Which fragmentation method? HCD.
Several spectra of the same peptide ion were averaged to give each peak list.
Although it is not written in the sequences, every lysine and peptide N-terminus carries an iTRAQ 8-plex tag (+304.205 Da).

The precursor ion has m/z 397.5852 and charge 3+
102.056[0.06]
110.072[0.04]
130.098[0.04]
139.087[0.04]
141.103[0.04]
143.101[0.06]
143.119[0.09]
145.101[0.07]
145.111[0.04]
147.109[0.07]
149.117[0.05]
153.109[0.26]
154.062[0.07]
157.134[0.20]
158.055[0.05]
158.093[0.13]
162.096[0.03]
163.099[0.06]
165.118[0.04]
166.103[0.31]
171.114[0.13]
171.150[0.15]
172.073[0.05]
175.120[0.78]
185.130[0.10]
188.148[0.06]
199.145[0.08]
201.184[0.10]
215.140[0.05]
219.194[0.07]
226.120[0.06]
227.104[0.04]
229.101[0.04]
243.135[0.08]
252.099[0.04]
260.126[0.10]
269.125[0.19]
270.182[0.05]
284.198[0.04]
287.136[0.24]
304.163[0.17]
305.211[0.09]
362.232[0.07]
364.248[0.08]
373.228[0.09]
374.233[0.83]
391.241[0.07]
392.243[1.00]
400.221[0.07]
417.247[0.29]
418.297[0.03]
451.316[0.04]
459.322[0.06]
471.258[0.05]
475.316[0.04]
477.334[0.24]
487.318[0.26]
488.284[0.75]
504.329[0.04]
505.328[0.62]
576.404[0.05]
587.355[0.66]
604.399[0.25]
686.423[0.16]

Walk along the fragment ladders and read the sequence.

Precursor neutral mass is 1189.734 Da (m/z 397.5852, charge state 3+).

Here is the y series, read from the C-terminus and starting from water plus a proton (19.018):
y1 175.120: +156.102 = R
y2 304.163: +129.043 = E
y3 417.247: +113.084 = L/I
y4 488.284: +71.037 = A
y5 587.355: +99.071 = V
y6 686.423: +99.068 = V
Subtracting the last y ion from MH+: 504.32 = tentatively L/I + S, or T + V, after taking off the terminal +304.21, order unknown

b ions: N-terminus first, starting mass one proton (1.007):
b1 392.243: +391.236 = S with the terminal +304.21
b2 505.328: +113.085 = L/I
b3 604.399: +99.071 = V

SIVVAIER matches; calculated mass 1189.734 Da. Telling L from I takes more than these masses.

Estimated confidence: 99%
Marked peaks:
392.243 → b1
175.120 → y1
488.284 → y4
587.355 → y5
505.328 → b2
417.247 → y3
487.318 → b2-H2O
604.399 → b3
287.136 → y2-NH3
477.334 → a2
157.134 → AI-CO internal
304.163 → y2
686.423 → y6
171.150 → VV-CO internal
158.093 → y1-NH3
171.114 → VA internal
185.130 → AI internal
143.119 → VA-CO internal
305.211 → cleaved tag
243.135 → IE internal
364.248 → a1
199.145 → VV internal
400.221 → y3-NH3
102.056 → imm E
215.140 → IE-CO internal
576.404 → a3
471.258 → y4-NH3
270.182 → VVA internal
284.198 → VAI internal